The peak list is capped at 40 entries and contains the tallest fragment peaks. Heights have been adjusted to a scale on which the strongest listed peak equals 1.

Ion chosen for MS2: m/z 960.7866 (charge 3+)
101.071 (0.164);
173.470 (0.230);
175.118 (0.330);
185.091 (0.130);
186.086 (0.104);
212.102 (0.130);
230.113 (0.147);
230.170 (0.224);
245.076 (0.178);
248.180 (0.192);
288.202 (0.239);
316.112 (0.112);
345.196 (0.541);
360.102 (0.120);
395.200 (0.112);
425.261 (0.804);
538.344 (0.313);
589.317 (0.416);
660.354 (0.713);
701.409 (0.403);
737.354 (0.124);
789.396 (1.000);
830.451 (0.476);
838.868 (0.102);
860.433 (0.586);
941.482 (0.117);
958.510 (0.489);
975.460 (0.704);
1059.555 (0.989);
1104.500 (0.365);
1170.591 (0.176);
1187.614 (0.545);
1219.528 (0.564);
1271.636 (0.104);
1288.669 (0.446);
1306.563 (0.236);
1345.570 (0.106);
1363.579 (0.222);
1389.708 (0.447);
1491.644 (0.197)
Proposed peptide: [TMT6plex]-DPFAEADEDSGQTTQTQEYIHIR
P(correct): 99%
Chemical formula: C120[13C]4H187N32[15N]O46 | Calculated mass: 2879.3412 Da | Mass error: -1.1 ppm | Cleavages seen: 21 of 22 | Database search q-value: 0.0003 | Precursor neutral mass: 2879.338 Da | Stretches of unproven order: P2-F3
Peak annotations: 175.118 -> y1, 288.202 -> y2, 425.261 -> y3, 538.344 -> y4, 701.409 -> y5, 830.451 -> y6, 958.510 -> y7, 1059.555 -> y8, 1187.614 -> y9, 1288.669 -> y10, 1389.708 -> y11, 345.196 -> b1, 589.317 -> b3, 660.354 -> b4, 789.396 -> b5, 860.433 -> b6, 975.460 -> b7, 1104.500 -> b8, 1219.528 -> b9, 1306.563 -> b10, 1363.579 -> b11, 1491.644 -> b12, 941.482 -> y7-NH3, 1170.591 -> y9-NH3, 1271.636 -> y10-NH3, 1345.570 -> b11-H2O, 186.086 -> internal GQ, 212.102 -> internal QT-H2O, 230.113 -> internal QT, 245.076 -> internal DE, 316.112 -> internal EAD, 360.102 -> internal DED, 101.071 -> Q immonium, 230.170 -> cleaved tag

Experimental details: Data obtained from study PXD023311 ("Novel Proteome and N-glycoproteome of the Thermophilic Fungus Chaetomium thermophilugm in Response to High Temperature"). The sample derives from Thermochaetoides thermophila. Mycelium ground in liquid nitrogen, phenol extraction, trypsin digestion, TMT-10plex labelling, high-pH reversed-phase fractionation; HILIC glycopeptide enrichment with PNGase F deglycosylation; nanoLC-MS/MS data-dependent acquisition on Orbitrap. Sample conditions: strain: CGMCC 3.17990; material: mycelium; medium: CCM medium; time: 3 days growth; temperature: 30, 50 and 55 °C mixed in one TMT set; fraction: 7. Digestion of the proteins employed trypsin. Mass spectrometer Q Exactive Plus, fragmentation HCD.